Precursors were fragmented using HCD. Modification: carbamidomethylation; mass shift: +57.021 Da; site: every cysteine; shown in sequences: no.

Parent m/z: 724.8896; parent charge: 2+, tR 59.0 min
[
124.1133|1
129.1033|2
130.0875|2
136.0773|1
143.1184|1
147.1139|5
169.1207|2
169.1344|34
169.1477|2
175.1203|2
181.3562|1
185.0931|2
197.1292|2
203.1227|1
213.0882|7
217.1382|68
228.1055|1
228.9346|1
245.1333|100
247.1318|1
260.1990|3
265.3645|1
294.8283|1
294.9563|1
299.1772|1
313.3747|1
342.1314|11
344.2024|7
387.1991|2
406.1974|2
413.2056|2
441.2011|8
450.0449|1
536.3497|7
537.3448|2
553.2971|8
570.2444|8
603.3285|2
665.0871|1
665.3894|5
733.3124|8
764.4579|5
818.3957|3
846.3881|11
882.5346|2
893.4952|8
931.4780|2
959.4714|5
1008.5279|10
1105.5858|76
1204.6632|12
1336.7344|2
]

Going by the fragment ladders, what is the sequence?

Neutral mass 1447.765 Da (precursor m/z 724.8896, 2+).

y series, read from the C-terminus, starting from water plus a proton (19.018):
y1 147.1139: +128.0961 = K
y2 260.1990: +113.0851 = L/I
y4 536.3497: +276.1507 = perhaps L/I + Y (order unknown)
y5 665.3894: +129.0397 = E
y6 764.4579: +99.0685 = V
y7 893.4952: +129.0373 = E
y8 1008.5279: +115.0327 = D
y9 1105.5858: +97.0579 = P
y10 1204.6632: +99.0774 = V
What is left from the last y ion to MH+: 244.11 = perhaps F + P, or L/I + M (order unknown)

b ladder (N-terminus first), start = proton (1.007):
b2 245.1333: +244.1260 = perhaps F + P, or L/I + M (order unknown)
b3 344.2024: +99.0691 = V

Partial sequence: (244.1260 Da)VPDEVE(276.1507 Da)LK. Leu and Ile weigh the same, so both are written L.

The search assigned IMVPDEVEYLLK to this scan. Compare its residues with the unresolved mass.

Gap 244.1260 -> IM (244.125)
Gap 276.1507 -> YL (276.147)
Whole peptide: calculated 1447.763 Da, measured 1447.765.

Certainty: 99%
Fragment matches: 129.1033 = y1-H2O, 130.0875 = y1-NH3, 136.0773 = imm Y, 147.1139 = y1, 169.1344 = internal VP-CO, 185.0931 = internal PD-CO, 197.1292 = internal VP, 213.0882 = internal PD, 217.1382 = a2, 245.1333 = b2, 260.1990 = y2, 342.1314 = internal PDE, 344.2024 = b3, 406.1974 = internal EYL, 441.2011 = internal VPDE, 536.3497 = y4, 553.2971 = y9++, 570.2444 = internal PDEVE, 665.3894 = y5, 733.3124 = internal PDEVEY, 764.4579 = y6, 893.4952 = y7, 1008.5279 = y8, 1105.5858 = y9, 1204.6632 = y10